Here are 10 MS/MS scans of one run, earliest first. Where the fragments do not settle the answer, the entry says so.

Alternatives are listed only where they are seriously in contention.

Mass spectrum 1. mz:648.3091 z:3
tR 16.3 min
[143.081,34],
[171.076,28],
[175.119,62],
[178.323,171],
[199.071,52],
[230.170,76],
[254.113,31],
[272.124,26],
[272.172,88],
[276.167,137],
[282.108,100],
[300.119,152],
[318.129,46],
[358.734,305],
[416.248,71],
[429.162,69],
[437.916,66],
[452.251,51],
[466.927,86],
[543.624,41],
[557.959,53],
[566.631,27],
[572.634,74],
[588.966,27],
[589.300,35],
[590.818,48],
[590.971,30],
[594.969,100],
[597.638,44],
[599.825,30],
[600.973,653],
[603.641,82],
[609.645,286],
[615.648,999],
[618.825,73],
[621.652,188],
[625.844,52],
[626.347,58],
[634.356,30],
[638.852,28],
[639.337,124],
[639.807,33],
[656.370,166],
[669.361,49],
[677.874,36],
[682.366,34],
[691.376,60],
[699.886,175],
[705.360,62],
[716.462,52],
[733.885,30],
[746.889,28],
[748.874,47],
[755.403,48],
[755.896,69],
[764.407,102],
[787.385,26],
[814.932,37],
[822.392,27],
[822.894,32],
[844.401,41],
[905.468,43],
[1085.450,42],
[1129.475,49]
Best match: [+42.0106]-SSTESPGRTS[+79.9663]DK[+229.1629]SPR, 0.65; or [+42.0106]-SSTESPGRT[+79.9663]SDK[+229.1629]SPR, 0.35
The doubt is over which residue is modified.
Taxon: Mus musculus
Ion assignments, assuming the first: 615.65 precursor-H3PO4+++; 358.73 y4++; 699.89 y11-H3PO4++; 656.37 y10-H3PO4++; 300.12 b3-H2O; 764.41 y12-H3PO4++; 272.17 y2; 230.17 cleaved tag; 416.25 y5++; 429.16 b4-H2O; 175.12 y1; 705.36 y10++; 199.07 b2-H2O; 716.46 y4; 1129.48 b11-H3PO4; 748.87 y11++; 318.13 b3; 814.93 y13-H3PO4++; 787.39 b13-H3PO4++

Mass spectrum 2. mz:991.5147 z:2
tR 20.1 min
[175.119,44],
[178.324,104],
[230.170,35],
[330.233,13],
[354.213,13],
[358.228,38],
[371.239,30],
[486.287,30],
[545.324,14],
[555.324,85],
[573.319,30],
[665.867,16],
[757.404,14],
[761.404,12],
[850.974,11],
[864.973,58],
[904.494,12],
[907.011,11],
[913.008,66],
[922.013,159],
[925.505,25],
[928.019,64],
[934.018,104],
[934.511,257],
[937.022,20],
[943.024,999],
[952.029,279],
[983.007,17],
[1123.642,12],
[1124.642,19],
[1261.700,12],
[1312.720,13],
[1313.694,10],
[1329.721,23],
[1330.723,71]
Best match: [+229.1629]-QQSPSPIRHS[+79.9663]PSPVR, 0.90
PTMs: a TMT 6/10/11-plex tag on the N-terminus and phosphorylation on S10 | Bond coverage: 8 of 14 | Taxon: Mus musculus | Stretches of unproven order: P4-S5, P6-R8, H9-S10, P11-S12, P13-V14
Ion assignments: 555.32 y5; 175.12 y1; 358.23 b1; 230.17 cleaved tag; 371.24 y3; 573.32 b3; 486.29 b2; 1329.72 b10-H3PO4; 757.40 b5; 545.32 a3; 330.23 a1; 354.21 y3-NH3; 1123.64 b8; 761.40 y7-H3PO4

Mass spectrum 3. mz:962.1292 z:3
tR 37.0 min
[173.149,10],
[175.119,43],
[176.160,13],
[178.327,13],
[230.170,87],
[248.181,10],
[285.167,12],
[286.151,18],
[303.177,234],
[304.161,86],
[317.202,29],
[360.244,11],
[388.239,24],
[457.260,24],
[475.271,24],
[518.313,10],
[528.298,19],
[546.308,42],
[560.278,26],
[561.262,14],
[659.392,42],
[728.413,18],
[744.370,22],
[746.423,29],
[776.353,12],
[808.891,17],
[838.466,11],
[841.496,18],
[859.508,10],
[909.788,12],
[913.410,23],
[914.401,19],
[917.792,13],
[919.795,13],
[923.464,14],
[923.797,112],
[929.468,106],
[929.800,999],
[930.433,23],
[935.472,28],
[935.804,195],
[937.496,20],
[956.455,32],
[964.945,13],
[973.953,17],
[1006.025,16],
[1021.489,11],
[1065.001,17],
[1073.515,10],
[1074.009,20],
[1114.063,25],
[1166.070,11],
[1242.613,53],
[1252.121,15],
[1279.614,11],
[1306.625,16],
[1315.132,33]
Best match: [+229.1629]-SASALSISGGEEK[+229.1629]S[+79.9663]EHSEAADQR, 0.70; or [+229.1629]-SASALSIS[+79.9663]GGEEK[+229.1629]SEHSEAADQR, 0.25
The doubt is over which residue is modified.
Ion assignments, assuming the first: 303.18 y2; 929.47 precursor-H3PO4+++; 230.17 cleaved tag; 1242.61 b21-H3PO4++; 175.12 y1; 546.31 b4; 659.39 b5; 956.46 precursor-NH3+++; 317.20 b1; 746.42 b6; 560.28 y5; 1114.06 b18-H3PO4++; 388.24 b2; 457.26 b3-H2O; 475.27 b3; 913.41 y8; 937.50 b15-H3PO4++; 528.30 b4-H2O; 841.50 b7-H2O; 286.15 y2-NH3; 728.41 b6-H2O; 1006.03 b16-H3PO4++; 285.17 y2-H2O; 776.35 y7; 838.47 b13++; 360.24 a2; 518.31 a4; 859.51 b7

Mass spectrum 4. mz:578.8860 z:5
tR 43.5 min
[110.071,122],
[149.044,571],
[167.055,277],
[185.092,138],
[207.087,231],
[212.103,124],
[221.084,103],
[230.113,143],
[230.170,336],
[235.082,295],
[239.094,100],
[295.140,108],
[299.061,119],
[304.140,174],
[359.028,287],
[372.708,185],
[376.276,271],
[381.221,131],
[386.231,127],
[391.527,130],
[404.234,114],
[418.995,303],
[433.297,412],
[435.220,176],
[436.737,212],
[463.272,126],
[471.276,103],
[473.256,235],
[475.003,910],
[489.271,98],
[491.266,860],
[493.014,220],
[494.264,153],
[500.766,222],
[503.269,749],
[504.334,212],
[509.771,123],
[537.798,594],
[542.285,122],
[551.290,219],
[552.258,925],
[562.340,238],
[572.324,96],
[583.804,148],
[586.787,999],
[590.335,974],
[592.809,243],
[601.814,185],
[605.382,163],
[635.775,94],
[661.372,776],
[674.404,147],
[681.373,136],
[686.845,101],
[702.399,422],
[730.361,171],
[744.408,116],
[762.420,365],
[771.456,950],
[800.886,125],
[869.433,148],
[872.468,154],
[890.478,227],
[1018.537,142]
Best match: [+229.1629]-SSSVATQQTTLSSIPS[+79.9663]HPS[+79.9663]TAGK[+229.1629], 0.95
PTMs: a TMT 6/10/11-plex tag on the N-terminus, phosphorylation on S16, phosphorylation on S19 and a TMT 6/10/11-plex tag on K23 | Bond coverage: 13 of 22 | Stretches of unproven order: S1-S2, T9-I14, P15-H17, P18-S19
Ion assignments: 586.79 y9-H3PO4++; 590.34 b4; 771.46 y6-H3PO4; 491.27 b3; 661.37 b5; 433.30 y2; 762.42 b6; 230.17 cleaved tag; 376.28 y1; 562.34 a4; 473.26 b3-H2O; 890.48 b7; 504.33 y3; 435.22 y6++; 730.36 y12-H3PO4++; 605.38 y4; 872.47 b7-H2O; 869.43 y6; 674.40 y5-H3PO4; 230.11 int. TQ; 1018.54 b8; 463.27 a3; 212.10 int. TQ-H2O; 110.07 immonium H; 744.41 b6-H2O; 404.23 b2; 686.85 y11-H3PO4++; 572.32 b4-H2O; 635.78 y9++

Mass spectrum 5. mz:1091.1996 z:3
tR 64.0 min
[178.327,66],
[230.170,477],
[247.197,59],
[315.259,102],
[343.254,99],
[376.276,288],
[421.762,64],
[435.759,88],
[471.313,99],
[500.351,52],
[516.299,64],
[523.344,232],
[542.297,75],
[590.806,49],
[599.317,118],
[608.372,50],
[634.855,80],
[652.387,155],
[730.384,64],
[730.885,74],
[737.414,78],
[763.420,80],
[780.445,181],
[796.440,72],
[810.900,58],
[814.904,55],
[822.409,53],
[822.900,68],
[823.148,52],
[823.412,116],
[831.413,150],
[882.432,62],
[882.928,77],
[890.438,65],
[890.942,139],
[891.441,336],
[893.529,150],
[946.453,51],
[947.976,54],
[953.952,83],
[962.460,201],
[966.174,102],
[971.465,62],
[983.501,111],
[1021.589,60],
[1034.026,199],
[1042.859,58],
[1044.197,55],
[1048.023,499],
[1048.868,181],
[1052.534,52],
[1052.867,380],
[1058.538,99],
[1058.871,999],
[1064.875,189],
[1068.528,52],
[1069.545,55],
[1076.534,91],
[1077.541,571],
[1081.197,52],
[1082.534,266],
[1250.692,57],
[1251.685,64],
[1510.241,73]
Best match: [+229.1629]-RRAGAEGSS[+79.9663]NVFSMFDQTQIQEFK[+229.1629], 0.60; or [+229.1629]-RRAGAEGS[+79.9663]SNVFSMFDQTQIQEFK[+229.1629], 0.35
The doubt is over which residue is modified.
Taxon: Mus musculus
Ion assignments, assuming the first: 230.17 cleaved tag; 376.28 y1; 523.34 y2; 780.45 y4; 652.39 y3; 893.53 y5; 599.32 b10-H3PO4++; 1058.54 precursor-H3PO4+++; 435.76 b6++; 953.95 b15++; 763.42 y4-NH3; 542.30 b9-H3PO4++; 1251.69 y8 M+1; 1021.59 y6; 1250.69 y8

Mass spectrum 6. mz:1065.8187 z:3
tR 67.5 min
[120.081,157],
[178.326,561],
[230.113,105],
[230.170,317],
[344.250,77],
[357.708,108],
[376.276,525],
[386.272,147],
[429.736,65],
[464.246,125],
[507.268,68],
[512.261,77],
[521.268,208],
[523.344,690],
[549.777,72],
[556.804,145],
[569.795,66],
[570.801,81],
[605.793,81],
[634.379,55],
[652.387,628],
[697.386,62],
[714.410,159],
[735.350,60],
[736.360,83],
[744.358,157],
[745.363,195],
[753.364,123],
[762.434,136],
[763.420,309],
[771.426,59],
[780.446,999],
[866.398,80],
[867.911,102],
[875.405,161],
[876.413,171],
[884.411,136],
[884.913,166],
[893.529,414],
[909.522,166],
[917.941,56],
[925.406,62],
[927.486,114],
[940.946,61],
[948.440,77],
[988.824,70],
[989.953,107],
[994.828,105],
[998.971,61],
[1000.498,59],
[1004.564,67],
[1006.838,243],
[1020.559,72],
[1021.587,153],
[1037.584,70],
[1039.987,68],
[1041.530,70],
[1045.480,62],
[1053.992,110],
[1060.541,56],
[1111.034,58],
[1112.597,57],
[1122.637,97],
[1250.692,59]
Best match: [+229.1629]-RAGAEGSS[+79.9663]NVFS[+79.9663]MFDQTQIQEFK[+229.1629], 0.75; or [+229.1629]-RAGAEGSS[+79.9663]NVFSMFDQT[+79.9663]QIQEFK[+229.1629], 0.10; or another sequence or form, 0.15
The doubt is over which residue is modified.
Taxon: Mus musculus
Ion assignments, assuming the first: 780.45 y4; 523.34 y2; 652.39 y3; 376.28 y1; 893.53 y5; 230.17 cleaved tag; 763.42 y4-NH3; 521.27 b9-H3PO4++; 714.41 b5; 120.08 immonium F; 1021.59 y6; 386.27 b1; 762.43 y4-H2O; 464.25 b8-H3PO4++; 927.49 b8-H3PO4; 357.71 b5++; 230.11 int. QT; 1122.64 y7; 570.80 b10-H3PO4++; 1041.53 b9-H3PO4; 1004.56 y6-NH3; 429.74 b7++; 697.39 b5-NH3; 1250.69 y8; 771.43 b6; 634.38 y3-H2O

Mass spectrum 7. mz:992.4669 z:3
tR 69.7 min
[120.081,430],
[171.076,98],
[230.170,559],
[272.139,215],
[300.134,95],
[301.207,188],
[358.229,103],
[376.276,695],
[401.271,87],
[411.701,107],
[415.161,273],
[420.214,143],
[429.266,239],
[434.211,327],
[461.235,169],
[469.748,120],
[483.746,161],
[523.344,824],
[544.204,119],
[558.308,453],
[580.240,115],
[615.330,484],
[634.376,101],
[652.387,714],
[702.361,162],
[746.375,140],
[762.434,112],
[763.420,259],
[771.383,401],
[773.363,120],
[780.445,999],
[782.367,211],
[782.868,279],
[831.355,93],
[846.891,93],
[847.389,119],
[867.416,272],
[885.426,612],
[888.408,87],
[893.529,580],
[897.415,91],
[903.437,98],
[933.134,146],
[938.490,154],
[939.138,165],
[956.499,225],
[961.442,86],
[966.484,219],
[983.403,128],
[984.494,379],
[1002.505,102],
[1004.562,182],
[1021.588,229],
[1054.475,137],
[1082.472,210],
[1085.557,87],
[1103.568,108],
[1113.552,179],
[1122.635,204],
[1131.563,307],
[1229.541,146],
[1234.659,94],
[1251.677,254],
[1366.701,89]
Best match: [+229.1629]-AGAEGSS[+79.9663]NVFSM[+15.9949]FDQTQIQEFK[+229.1629], 0.95
PTMs: a TMT 6/10/11-plex tag on the N-terminus, phosphorylation on S7, oxidation on M12 and a TMT 6/10/11-plex tag on K22 | Bond coverage: 16 of 21 | Taxon: Mus musculus | Stretches of unproven order: S7-N8, S11-Q15
Ion assignments: 780.45 y4; 523.34 y2; 652.39 y3; 376.28 y1; 885.43 b8-H3PO4; 893.53 y5; 230.17 cleaved tag; 615.33 b5; 558.31 b4; 120.08 immonium F; 771.38 b7-H3PO4; 984.49 b9-H3PO4; 1131.56 b10-H3PO4; 763.42 y4-NH3; 429.27 b3; 1021.59 y6; 1082.47 b9; 1122.64 y7; 301.21 b1; 1004.56 y6-NH3; 702.36 b6; 1229.54 b10; 1054.48 a9; 983.40 b8; 762.43 y4-H2O; 358.23 b2; 634.38 y3-H2O; 401.27 a3

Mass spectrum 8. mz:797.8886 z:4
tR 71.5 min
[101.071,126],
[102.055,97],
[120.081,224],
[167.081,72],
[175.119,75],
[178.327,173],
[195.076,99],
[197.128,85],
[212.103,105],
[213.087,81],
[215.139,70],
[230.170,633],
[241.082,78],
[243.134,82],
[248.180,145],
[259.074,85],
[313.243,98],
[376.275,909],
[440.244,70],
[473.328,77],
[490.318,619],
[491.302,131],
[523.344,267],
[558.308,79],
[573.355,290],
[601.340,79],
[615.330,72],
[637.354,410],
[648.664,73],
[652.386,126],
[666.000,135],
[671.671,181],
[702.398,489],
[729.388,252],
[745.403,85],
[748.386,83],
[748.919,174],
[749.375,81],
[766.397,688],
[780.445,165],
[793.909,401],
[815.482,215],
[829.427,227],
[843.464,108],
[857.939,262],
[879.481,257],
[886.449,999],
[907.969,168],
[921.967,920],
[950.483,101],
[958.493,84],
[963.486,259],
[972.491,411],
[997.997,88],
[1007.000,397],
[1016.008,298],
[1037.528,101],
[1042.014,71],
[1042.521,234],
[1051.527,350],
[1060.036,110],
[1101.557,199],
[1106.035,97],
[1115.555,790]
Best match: [+229.1629]-ELEEISERLEEAGGATS[+79.9663]AQIEM[+15.9949]NK[+229.1629], 0.70; or [+229.1629]-ELEEISERLEEAGGAT[+79.9663]SAQIEM[+15.9949]NK[+229.1629], 0.30
The doubt is over which residue is modified.
Ion assignments, assuming the first: 886.45 b14++; 921.97 b15++; 376.28 y1; 766.40 y4; 230.17 cleaved tag; 490.32 y2; 702.40 y4-CH4SO; 972.49 b16++; 637.35 y3; 793.91 b11++; 1007.00 b17-H3PO4++; 573.36 y3-CH4SO; 857.94 b13++; 963.49 b16-H2O++; 879.48 y5; 729.39 b10++; 1042.52 b18-H3PO4++; 829.43 b12++; 815.48 y5-CH4SO; 101.07 immonium Q; 843.46 b5; 102.06 immonium E; 748.39 y4-H2O; 243.13 int. LE; 749.38 y4-NH3; 601.34 b3; 215.14 int. LE-CO; 440.24 y5++

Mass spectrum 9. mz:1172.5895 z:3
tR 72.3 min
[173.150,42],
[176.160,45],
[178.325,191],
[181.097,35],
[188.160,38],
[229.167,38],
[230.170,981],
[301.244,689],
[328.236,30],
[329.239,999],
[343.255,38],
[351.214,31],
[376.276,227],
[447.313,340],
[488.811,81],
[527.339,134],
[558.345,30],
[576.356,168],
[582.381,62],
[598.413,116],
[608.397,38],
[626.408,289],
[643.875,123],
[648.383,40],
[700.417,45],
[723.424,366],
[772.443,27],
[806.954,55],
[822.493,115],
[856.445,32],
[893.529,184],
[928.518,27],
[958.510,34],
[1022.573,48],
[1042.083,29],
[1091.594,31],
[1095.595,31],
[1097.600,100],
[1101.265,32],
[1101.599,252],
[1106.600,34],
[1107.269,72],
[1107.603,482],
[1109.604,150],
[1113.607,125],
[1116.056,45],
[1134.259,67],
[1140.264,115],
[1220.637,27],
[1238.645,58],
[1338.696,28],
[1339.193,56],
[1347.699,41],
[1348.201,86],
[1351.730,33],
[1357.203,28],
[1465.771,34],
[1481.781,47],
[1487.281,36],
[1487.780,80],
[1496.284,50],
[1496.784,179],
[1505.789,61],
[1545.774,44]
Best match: [+229.1629]-VPTVPPRPGSS[+79.9663]LSGS[+79.9663]IENLESEAVFEAK[+229.1629], 0.60; or [+229.1629]-VPTVPPRPGS[+79.9663]SLSGS[+79.9663]IENLESEAVFEAK[+229.1629], 0.30; or [+229.1629]-VPTVPPRPGSS[+79.9663]LS[+79.9663]GSIENLESEAVFEAK[+229.1629], 0.05
The doubt is over which residue is modified.
Taxon: Mus musculus
Ion assignments, assuming the first: 329.24 b1; 230.17 cleaved tag; 301.24 a1; 723.42 y4; 447.31 y2; 626.41 b4; 376.28 y1; 893.53 y6; 576.36 y3; 1109.60 y8; 527.34 b3; 643.88 b11-H3PO4++; 598.41 a4; 822.49 y5; 488.81 b7++; 1238.65 y9; 1022.57 y7; 700.42 b12-H3PO4++; 648.38 int. PTVPPR; 608.40 b4-H2O; 1465.77 y11; 1351.73 y10; 1091.59 y8-H2O; 351.21 int. PPR; 558.35 y3-H2O; 1220.64 y9-H2O; 772.44 b14-H3PO4++

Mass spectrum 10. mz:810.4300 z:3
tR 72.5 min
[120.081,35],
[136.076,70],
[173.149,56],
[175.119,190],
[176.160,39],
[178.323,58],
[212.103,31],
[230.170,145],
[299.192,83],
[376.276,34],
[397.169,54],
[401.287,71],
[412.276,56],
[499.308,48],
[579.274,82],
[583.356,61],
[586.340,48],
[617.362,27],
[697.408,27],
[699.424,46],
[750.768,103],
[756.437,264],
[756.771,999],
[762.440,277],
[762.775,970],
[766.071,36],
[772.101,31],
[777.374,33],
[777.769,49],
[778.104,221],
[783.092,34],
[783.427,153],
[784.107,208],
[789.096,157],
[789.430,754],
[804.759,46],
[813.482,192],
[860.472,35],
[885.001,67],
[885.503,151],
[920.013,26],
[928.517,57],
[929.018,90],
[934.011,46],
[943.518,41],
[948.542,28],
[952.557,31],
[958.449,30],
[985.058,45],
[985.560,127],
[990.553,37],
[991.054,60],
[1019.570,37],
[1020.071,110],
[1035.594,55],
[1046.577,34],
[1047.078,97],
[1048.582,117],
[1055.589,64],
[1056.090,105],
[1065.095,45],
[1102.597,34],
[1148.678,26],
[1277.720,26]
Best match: [+229.1629]-S[+79.9663]LSPTYIELM[+15.9949]RPVSELIR, 0.90
PTMs: a TMT 6/10/11-plex tag on the N-terminus, phosphorylation on S1 and oxidation on M10 | Bond coverage: 6 of 17 | Taxon: Mus musculus | Stretches of unproven order: L2-Y6, I7-R11, P12-V13, S14-E15
Ion assignments: 813.48 y7; 175.12 y1; 789.10 precursor-CH4SO+++; 230.17 cleaved tag; 579.27 b3-H2O; 401.29 y3; 136.08 immonium Y; 412.28 b2-H3PO4; 397.17 b1; 777.77 precursor-H3PO4+++; 499.31 b3-H3PO4; 804.76 precursor-NH3+++; 860.47 b6-H3PO4; 1102.60 b8-H3PO4; 777.37 b5-H2O; 952.56 y8-NH3; 958.45 b6; 697.41 b5-H3PO4; 617.36 y5

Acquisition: Sample organism: Mus musculus. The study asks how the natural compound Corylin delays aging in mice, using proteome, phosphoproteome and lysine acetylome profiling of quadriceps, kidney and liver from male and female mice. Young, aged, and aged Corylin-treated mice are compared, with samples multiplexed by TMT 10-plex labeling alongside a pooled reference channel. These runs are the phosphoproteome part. Recorded for this sample: strain: C57BL/6J; material: quadriceps muscle; extract: TiO2 phosphopeptide enrichment (acetyl-lysine flow-through); sex: male; mixed groups: young, aged, aged + Corylin, pooled reference. Cleaved with trypsin. Recorded on Orbitrap Fusion Lumos.